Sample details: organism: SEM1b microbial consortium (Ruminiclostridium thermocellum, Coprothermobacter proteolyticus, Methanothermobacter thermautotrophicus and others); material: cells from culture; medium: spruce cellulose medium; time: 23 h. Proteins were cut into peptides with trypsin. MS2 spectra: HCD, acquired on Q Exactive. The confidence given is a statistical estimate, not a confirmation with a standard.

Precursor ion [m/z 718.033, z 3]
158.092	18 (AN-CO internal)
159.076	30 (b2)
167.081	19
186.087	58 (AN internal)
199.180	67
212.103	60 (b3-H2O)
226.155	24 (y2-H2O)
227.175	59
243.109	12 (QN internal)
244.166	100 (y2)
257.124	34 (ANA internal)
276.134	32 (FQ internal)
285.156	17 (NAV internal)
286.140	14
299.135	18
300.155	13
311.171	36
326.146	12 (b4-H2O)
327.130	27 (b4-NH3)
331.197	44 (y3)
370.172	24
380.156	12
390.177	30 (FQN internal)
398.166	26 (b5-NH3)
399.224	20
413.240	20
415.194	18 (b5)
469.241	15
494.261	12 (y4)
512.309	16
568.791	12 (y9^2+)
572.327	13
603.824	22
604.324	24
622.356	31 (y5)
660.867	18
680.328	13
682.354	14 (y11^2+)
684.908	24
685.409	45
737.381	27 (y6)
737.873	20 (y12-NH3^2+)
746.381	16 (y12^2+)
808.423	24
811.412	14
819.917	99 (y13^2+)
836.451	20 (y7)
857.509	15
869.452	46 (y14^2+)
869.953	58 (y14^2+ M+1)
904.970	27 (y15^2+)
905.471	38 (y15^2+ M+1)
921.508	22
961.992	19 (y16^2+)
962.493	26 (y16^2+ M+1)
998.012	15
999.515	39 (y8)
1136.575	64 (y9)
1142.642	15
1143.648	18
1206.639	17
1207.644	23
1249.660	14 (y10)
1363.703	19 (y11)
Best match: GTANAVFQNIHYVDKYSPK 99%
Share of listed intensity explained: 63%; Bond coverage: 16 of 18; Precursor neutral mass: 2151.077 Da; Stretches of unproven order: G1-T2, P18-K19
Likely interfering peptide: ILADVIKETM[Oxidation]GVK [z=2] - b2 227.175, b4 413.240, b5 512.309, y6 680.328, y7 808.423, y8 921.508, y11 1206.639